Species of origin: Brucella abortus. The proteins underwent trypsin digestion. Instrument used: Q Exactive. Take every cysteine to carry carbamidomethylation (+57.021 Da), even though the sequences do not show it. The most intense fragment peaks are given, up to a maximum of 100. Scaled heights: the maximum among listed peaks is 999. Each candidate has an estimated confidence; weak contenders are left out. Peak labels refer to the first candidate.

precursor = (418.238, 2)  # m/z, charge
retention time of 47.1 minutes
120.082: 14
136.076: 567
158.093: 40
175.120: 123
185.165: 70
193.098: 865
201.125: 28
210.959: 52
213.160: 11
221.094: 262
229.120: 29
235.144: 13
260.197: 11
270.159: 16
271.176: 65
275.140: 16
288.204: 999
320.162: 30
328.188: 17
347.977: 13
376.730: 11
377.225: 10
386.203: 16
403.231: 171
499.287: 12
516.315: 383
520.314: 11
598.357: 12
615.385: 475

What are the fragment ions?
* 136.08 = Y immonium
* 158.09 = y1-NH3
* 175.12 = y1
* 185.17 = int(VL-CO)
* 193.10 = a2
* 201.13 = int(LD-CO)
* 213.16 = int(VL)
* 221.09 = b2
* 229.12 = int(LD)
* 271.18 = y2-NH3
* 288.20 = y2
* 320.16 = b3
* 328.19 = int(VLD)
* 386.20 = y3-NH3
* 403.23 = y3
* 499.29 = y4-NH3
* 516.32 = y4
* 598.36 = y5-NH3
* 615.39 = y5

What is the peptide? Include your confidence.
1. GYVLDLR [99%]

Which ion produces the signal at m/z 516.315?
Assignment for m/z 516.315: y4, i.e. the last 4 residues (LDLR), charge 1+.

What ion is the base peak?
m/z 288.204 represents y2, namely the last 2 residues (LR), charge 1+.

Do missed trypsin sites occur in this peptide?
None present.